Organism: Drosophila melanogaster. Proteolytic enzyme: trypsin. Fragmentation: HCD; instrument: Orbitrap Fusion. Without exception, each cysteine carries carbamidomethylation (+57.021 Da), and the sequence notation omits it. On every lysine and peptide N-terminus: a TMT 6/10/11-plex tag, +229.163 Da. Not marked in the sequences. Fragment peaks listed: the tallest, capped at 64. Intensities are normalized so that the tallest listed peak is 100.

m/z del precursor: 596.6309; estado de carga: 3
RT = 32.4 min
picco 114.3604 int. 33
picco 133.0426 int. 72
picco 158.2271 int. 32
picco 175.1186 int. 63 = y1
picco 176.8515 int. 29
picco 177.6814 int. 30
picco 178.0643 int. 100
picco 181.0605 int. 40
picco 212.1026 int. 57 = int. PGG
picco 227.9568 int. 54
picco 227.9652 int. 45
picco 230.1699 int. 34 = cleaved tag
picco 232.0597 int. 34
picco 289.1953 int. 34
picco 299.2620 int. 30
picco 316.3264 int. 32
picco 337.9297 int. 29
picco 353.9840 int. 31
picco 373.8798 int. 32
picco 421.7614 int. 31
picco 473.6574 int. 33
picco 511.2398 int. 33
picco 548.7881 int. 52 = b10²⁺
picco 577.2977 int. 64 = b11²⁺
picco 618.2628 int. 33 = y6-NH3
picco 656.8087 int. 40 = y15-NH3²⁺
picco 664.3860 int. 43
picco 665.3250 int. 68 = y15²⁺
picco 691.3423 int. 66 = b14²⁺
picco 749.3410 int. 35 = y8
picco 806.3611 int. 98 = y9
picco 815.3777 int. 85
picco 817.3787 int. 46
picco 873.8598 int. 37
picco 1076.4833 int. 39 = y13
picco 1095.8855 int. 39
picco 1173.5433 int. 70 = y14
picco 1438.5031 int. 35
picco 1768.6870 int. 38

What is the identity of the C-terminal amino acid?
Arginine, written R.

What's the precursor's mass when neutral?
From (m/z − 1.00728) × 3 we get 1786.871 Da.

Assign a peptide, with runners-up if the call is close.
NDRPGGGVGGGNGGMTR
ID confidence: near certain, 99%

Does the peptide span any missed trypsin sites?
It has none.

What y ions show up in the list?
y1, y8, y9, y13, y14 and y15.

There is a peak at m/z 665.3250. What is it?
Ion: y15²⁺. m/z: 665.3250. Corresponds to the last 15 residues (RPGGGVGGGNGGMTR), charge 2+.

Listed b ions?
b10, b11 and b14.